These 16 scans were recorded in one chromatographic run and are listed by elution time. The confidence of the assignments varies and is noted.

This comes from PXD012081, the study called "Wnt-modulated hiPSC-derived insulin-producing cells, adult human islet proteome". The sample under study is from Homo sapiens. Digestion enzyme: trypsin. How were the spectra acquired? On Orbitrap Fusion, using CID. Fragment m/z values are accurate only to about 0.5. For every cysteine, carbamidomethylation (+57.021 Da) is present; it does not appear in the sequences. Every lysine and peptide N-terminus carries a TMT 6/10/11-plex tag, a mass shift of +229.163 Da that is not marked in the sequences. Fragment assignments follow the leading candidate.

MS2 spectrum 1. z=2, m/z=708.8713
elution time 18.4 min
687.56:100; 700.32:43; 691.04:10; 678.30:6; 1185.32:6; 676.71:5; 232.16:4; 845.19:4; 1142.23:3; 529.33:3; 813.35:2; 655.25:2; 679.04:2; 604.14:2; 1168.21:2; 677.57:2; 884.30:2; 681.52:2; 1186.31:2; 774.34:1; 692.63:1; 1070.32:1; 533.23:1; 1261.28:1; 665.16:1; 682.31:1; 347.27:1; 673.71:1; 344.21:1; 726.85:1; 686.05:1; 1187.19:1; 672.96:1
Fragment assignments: 232.16 y2; 604.14 y6; 845.19 y9; 813.35 b6; 1185.32 b10; 1186.31 b10 isotope
Best hit: N[Deamidated]ARAAVAGEDGR
Estimated probability: 85%
Could also be: NAR[Deamidated]AAVAGEDGR, 5%
The fragments leave the site open.

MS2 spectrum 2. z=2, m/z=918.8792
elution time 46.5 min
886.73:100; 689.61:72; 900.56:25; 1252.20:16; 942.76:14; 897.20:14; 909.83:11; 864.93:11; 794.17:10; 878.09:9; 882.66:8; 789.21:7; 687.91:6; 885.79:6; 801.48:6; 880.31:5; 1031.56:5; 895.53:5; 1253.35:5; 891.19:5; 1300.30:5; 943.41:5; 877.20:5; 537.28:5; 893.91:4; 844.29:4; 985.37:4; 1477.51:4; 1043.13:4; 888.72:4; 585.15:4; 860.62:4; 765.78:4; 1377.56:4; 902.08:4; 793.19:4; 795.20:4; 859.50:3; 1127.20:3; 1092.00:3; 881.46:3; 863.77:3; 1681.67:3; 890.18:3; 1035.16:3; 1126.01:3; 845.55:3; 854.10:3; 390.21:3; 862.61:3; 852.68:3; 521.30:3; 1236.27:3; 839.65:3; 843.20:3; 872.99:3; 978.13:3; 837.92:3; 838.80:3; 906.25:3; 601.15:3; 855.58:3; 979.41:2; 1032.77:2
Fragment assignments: 585.15 y5; 1043.13 y10; 1300.30 y12; 390.21 b1; 537.28 b2; 794.17 b4; 891.19 b5; 978.13 b6; 1035.16 b7; 1252.20 b9; 1477.51 b11; 1681.67 b13; 909.83 prec-H2O++; 795.20 b4 isotope; 1253.35 b9 isotope
Best hit: CFPCPSGGCPQM[Oxidation]GH
Estimated probability: 80%
Could also be: CFPCPSGGCP[Oxidation]QMGH, 5%
The fragments leave the site open.

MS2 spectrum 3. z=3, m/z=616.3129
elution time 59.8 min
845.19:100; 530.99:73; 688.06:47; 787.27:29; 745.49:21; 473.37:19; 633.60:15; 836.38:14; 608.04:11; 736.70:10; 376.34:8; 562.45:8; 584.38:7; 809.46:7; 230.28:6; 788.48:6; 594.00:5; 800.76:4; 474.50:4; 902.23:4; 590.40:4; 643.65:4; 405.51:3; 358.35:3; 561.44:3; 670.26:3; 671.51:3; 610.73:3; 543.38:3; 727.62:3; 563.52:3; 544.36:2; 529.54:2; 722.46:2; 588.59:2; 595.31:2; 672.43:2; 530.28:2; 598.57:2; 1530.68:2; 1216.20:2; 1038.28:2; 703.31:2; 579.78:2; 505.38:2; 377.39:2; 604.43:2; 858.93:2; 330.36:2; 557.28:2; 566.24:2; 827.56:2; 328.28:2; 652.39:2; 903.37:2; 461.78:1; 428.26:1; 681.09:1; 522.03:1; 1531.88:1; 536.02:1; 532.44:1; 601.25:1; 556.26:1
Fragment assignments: 376.34 y1; 505.38 y2; 562.45 y3; 633.60 y4; 588.59 y8++; 688.06 y10++; 473.37 b2; 809.46 b5; 543.38 b7++; 608.04 b8++; 727.62 b11-H2O++; 736.70 b11++ or y11-H2O++; 745.49 y11++ or y5-NH3; 610.73 prec-H2O+++; 377.39 y1 isotope; 474.50 b2 isotope; 563.52 y3 isotope
Best hit: QDAQDLYEAGEK plus a sodium ion in place of a proton (+21.982 Da), site not determined
Estimated probability: 90%

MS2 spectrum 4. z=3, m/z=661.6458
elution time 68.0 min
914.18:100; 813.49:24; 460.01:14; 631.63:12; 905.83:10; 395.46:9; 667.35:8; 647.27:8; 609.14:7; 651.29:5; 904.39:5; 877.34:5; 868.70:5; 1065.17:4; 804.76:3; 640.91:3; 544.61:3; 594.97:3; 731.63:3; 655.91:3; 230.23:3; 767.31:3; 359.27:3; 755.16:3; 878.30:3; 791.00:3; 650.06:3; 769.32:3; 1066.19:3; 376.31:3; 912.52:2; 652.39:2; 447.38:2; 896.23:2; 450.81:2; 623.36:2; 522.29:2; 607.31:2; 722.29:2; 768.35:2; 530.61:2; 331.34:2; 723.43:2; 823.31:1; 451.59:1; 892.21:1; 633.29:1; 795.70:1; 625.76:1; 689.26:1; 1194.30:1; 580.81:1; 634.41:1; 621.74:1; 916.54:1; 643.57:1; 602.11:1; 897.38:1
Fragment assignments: 376.31 y1; 447.38 y2; 767.31 y4; 631.63 y8++; 731.63 y10++; 651.29 b3; 460.01 b6-H2O++; 655.91 prec-H2O+++; 652.39 b3 isotope; 768.35 y4 isotope
Best hit: EYEATLEECCAK, carrying a sodium ion in place of a proton (+21.982 Da) at an undetermined site
Estimated probability: 40%

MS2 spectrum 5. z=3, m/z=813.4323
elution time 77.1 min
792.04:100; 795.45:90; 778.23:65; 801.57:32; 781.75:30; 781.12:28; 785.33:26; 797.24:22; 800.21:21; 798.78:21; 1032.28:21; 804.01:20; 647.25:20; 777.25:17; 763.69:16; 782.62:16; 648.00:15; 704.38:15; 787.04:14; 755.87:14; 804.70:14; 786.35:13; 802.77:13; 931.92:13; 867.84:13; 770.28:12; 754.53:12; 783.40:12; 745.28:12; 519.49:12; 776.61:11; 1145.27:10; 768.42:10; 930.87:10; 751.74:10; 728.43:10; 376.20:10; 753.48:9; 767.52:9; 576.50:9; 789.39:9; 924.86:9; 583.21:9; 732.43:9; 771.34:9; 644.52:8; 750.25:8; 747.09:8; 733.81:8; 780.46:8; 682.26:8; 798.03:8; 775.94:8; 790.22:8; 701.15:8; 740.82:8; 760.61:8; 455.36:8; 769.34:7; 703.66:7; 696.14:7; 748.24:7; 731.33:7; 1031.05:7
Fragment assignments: 576.50 y5; 704.38 y6; 644.52 b4; 455.36 b6++; 519.49 b7++; 647.25 b9++; 754.53 b11++
Best hit: Q[Deamidated]TIAHQQQQLTNLQMAAQR
Estimated probability: 70%
Could also be: QTIAHQ[Deamidated]QQQLTNLQMAAQR, 20%
The fragments leave the site open.

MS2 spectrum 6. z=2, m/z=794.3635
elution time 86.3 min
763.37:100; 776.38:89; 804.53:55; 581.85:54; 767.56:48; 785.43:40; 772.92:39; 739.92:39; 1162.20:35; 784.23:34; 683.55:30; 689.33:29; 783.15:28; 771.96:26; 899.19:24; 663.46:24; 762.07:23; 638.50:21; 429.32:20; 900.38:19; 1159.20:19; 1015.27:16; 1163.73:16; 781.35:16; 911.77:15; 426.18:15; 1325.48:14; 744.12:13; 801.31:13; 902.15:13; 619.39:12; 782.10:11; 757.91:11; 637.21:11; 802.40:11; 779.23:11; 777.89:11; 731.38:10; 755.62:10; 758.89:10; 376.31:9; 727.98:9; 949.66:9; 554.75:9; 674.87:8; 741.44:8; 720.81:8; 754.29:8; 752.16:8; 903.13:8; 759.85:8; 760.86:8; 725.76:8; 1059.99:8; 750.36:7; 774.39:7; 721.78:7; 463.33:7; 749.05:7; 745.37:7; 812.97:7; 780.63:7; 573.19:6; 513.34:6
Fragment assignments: 426.18 y3; 573.19 y4; 784.23 y6; 899.19 y7; 1159.20 y9; 429.32 b2; 689.33 b4; 804.53 b5; 1015.27 b7; 1325.48 b9; 785.43 prec-H2O++
Best hit: AQPYDPNFYDE
Estimated probability: 99%

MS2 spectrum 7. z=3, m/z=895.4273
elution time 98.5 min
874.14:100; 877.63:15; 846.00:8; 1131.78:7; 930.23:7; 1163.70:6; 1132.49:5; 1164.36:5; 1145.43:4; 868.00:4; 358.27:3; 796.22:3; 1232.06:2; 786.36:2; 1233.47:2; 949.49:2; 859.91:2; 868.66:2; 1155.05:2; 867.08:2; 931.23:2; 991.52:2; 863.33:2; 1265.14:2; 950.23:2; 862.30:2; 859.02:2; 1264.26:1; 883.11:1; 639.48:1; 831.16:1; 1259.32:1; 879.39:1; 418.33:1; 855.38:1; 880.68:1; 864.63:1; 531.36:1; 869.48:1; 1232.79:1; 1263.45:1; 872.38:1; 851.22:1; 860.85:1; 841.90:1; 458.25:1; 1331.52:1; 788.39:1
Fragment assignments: 786.36 y4; 930.23 y6; 1164.36 y19++; 877.63 b14++; 931.23 y6 isotope
Best hit: QPAIMP[Oxidation]GQSYGLEDGSCSYK + a sodium ion in place of a proton (+21.982 Da) (site open)
Estimated probability: 30%
Could also be: QPAIM[Oxidation]PGQSYGLEDGSCSYK with a sodium ion in place of a proton (+21.982 Da); the site is not settled, 10%
The fragments leave the site open.

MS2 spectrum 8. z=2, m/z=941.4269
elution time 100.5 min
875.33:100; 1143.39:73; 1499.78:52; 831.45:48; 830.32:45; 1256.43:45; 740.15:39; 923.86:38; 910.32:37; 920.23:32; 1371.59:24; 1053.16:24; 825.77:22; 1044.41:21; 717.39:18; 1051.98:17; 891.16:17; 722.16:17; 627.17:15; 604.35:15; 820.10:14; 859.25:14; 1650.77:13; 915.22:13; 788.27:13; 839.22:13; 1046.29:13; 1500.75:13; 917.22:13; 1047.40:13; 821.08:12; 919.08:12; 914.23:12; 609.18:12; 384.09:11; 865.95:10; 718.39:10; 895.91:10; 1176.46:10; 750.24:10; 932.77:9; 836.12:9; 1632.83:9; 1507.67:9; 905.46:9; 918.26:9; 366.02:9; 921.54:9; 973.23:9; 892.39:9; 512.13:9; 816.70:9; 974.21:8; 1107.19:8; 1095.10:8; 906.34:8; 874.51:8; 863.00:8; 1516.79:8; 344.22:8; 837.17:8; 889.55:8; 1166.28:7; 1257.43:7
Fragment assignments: 836.12 y7; 344.22 b1; 604.35 b3; 717.39 b4; 830.32 b5; 917.22 b6; 1516.79 b11-H2O; 889.55 a6; 718.39 b4 isotope; 918.26 b6 isotope
Best hit: NPYLLSEEEDDDVD
Estimated probability: 60%

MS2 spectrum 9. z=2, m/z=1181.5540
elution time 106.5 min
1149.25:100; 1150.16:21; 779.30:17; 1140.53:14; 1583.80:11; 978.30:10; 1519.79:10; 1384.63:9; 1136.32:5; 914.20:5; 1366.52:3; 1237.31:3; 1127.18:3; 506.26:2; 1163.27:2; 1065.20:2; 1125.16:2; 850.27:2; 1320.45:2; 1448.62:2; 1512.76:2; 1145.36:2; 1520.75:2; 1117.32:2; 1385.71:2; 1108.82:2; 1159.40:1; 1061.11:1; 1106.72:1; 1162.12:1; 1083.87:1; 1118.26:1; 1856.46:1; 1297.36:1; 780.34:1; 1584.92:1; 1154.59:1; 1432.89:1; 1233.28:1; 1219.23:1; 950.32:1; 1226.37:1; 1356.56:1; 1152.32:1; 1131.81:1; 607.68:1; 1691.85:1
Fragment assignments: 1125.16 y9; 1583.80 y15; 506.26 b2; 779.30 b5; 850.27 b6; 1065.20 b9; 1136.32 b10; 1237.31 b11; 978.30 y8 or b8; 1384.63 y12 or b12; 780.34 b5 isotope; 1584.92 y15 isotope
Best hit: FETGDAGASATFPM[Oxidation]QCSALR
Estimated probability: 75%
Could also be: FETGDAGASATFP[Oxidation]MQCSALR, 15%
The fragments leave the site open.

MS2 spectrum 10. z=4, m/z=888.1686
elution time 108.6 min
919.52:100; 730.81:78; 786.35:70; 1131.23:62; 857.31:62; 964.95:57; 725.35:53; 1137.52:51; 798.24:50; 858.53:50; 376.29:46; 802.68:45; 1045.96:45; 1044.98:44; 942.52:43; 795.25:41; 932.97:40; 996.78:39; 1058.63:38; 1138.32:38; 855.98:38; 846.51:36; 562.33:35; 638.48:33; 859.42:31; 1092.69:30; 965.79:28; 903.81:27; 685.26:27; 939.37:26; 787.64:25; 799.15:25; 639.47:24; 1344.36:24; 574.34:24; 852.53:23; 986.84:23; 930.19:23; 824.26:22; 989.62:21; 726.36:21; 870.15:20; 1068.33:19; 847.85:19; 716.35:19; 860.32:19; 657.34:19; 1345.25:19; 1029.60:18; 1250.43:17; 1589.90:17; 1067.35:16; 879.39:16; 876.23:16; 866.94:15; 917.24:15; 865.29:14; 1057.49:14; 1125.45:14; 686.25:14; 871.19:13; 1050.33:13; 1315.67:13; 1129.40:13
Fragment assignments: 376.29 y1; 562.33 y3; 725.35 y4; 919.52 y6; 638.48 y9++; 917.24 y14++; 795.25 b5; 964.95 b12++; 1057.49 b14++; 1137.52 b15++; 1250.43 b17++; 1315.67 b18++; 1344.36 b19++; 1058.63 b23+++; 996.78 y15++ or b21+++; 726.36 y4 isotope
Best hit: SFESDKCFPCPDQGCPQMGHYADK with an M+1 precursor
Estimated probability: 98%

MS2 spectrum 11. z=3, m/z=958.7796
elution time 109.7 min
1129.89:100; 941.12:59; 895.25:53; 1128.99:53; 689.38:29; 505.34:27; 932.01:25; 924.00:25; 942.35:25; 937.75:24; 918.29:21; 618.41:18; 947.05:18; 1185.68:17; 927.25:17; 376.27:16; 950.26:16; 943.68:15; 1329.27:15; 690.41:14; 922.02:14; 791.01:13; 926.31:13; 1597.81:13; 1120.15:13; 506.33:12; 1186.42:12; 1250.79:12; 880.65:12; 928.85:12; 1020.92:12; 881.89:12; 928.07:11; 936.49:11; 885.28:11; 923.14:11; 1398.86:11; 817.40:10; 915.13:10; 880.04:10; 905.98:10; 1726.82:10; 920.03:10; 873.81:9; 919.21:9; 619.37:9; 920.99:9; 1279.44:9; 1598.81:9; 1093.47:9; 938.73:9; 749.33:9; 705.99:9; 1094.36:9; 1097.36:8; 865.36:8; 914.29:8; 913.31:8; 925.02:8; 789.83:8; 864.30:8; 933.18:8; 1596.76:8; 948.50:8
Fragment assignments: 376.27 y1; 505.34 y2; 618.41 y3; 817.40 y5; 705.99 b10++; 749.33 b11++; 1596.76 b12; 943.68 b14++; 1093.47 b17++; 1128.99 b18++; 1185.68 b19++; 789.83 b12-H2O++; 1120.15 b18-H2O++; 864.30 a6; 689.38 y4 or y10++; 619.37 y3 isotope
Best hit: ADMSEEM[Oxidation]QQDSVECATQALEK
Estimated probability: 50%
Could also be: ADM[Oxidation]SEEMQQDSVECATQALEK, 40%
The fragments leave the site open.

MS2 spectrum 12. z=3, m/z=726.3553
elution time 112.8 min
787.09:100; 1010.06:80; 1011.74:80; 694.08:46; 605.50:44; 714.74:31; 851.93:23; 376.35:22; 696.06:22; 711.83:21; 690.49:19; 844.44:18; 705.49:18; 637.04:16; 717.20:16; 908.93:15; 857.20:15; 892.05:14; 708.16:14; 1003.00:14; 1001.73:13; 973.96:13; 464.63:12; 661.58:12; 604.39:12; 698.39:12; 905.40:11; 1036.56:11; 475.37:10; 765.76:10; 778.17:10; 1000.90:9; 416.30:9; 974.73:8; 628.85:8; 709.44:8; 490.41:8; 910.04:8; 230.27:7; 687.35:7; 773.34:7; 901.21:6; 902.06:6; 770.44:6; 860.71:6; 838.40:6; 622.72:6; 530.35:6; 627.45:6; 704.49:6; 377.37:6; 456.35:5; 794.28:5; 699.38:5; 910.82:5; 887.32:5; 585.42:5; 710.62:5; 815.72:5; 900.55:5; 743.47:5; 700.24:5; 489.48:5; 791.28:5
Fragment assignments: 376.35 y1; 475.37 y2; 604.39 y3; 464.63 y6++; 585.42 y8++; 694.08 y10++; 743.47 y11++; 787.09 y12++; 844.44 y13++; 908.93 y14++; 490.41 b2; 605.50 b3; 791.28 b5; 711.83 b11++; 851.93 b13++; 773.34 b5-H2O; 377.37 y1 isotope
Best hit: MEDSVGCLETAEEVK + a sodium ion in place of a proton (+21.982 Da) (site open)
Estimated probability: 90%

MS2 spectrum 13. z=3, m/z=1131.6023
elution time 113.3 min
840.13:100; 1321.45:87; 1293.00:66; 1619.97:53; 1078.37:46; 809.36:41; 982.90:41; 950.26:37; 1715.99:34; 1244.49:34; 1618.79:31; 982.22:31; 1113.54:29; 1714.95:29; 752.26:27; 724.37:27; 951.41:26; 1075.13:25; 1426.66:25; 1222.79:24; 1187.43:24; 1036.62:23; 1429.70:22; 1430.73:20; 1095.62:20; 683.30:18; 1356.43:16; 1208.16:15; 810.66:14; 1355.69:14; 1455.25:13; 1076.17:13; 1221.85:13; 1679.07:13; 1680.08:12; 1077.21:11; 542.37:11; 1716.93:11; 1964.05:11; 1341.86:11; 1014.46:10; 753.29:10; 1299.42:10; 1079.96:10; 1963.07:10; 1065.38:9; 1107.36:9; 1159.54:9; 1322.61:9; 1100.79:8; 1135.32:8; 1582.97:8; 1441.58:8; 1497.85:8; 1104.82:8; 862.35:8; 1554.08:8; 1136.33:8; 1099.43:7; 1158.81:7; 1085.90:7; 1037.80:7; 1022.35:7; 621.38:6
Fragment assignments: 683.30 y7; 950.26 y10; 1078.37 y12; 1135.32 y13; 1321.45 y15; 840.13 y16++; 982.90 y19++; 1075.13 y21++; 1159.54 y23++; 1187.43 y24++; 1293.00 y26++; 862.35 y26+++; 1426.66 y29++; 1455.25 y30++; 1554.08 y32++; 542.37 b4; 752.26 b6; 809.36 b7; 1244.49 b12; 1429.70 b14; 1036.62 b18++; 1065.38 b19++; 1221.85 b23++; 1299.42 b25++; 1355.69 b26++; 621.38 b5-H2O; 724.37 a6; 753.29 b6 isotope; 951.41 y10 isotope; 1322.61 y15 isotope; 1430.73 b14 isotope
Best hit: GPTGPIGPP[Oxidation]GPAGQP[Oxidation]GDKGEGGAPGLP[Oxidation]GIAGPR
Estimated probability: 65%

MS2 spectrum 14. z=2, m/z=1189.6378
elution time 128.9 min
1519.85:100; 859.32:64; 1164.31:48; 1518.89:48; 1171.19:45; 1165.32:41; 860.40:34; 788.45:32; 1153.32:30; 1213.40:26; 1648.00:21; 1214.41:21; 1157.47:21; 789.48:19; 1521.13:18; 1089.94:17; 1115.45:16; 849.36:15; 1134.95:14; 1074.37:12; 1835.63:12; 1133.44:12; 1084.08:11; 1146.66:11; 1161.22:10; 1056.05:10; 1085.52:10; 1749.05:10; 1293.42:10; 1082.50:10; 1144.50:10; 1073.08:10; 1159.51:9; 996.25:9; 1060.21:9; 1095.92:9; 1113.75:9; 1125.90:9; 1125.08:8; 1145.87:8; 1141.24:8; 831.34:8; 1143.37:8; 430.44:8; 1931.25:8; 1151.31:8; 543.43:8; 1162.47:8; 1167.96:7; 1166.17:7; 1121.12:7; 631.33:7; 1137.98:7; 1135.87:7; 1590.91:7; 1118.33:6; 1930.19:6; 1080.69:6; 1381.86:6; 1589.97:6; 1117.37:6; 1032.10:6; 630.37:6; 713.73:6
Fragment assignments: 849.36 y6; 996.25 y7; 1164.31 y9; 1293.42 y10; 1518.89 y12; 543.43 b3; 630.37 b4; 788.45 b6; 859.32 b7; 1213.40 b10; 1381.86 b12; 831.34 a7 or y6-H2O; 789.48 b6 isotope; 860.40 b7 isotope; 1165.32 y9 isotope; 1214.41 b10 isotope
Best hit: LSLSTGAPQEPAFSGEEAK with an M+1 precursor
Estimated probability: 99%

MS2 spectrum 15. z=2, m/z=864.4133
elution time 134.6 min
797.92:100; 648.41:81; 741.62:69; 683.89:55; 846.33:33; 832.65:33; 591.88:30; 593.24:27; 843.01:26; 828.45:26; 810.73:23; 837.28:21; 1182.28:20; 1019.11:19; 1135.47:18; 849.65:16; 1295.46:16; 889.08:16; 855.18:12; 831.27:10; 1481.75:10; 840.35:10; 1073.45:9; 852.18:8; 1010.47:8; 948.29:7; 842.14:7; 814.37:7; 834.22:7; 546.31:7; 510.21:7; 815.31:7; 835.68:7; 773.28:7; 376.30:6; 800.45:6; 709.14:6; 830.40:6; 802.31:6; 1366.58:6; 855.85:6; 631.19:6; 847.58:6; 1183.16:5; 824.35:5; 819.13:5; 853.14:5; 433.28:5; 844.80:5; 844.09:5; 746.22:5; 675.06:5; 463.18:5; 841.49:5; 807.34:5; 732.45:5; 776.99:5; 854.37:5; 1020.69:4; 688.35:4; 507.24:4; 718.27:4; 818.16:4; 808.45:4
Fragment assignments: 433.28 y4; 546.31 y5; 709.14 y6; 1135.47 y10; 593.24 b3; 819.13 b5; 948.29 b6; 1182.28 b8; 1295.46 b9; 1366.58 b10; 1481.75 b11; 855.18 prec-H2O++; 1183.16 b8 isotope
Best hit: EAYPEEAYIADLD
Estimated probability: 90%

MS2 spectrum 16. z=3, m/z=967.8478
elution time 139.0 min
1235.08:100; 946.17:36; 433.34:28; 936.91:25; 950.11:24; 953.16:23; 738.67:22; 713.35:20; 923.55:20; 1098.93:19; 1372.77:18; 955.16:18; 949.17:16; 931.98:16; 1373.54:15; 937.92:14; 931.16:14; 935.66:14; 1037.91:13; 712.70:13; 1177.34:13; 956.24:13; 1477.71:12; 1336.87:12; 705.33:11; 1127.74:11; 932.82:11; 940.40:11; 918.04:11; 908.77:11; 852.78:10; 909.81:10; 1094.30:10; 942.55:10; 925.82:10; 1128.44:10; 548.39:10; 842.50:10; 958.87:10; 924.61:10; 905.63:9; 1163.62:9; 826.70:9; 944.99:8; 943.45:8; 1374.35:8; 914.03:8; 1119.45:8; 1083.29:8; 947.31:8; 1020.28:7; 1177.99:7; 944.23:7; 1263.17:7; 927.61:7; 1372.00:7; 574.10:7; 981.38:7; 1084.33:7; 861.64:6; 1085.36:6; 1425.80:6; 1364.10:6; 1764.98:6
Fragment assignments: 433.34 y2; 548.39 y3; 842.50 y11++; 1098.93 y16++; 574.10 b3; 705.33 b4; 1020.28 b7; 1477.71 b12; 918.04 b13++; 1128.44 b16++; 1177.99 b17++; 1235.08 b18++; 1764.98 y12-H2O
Best hit: QESMPFAVVGSDKEYQVN[Deamidated]GK
Estimated probability: 98%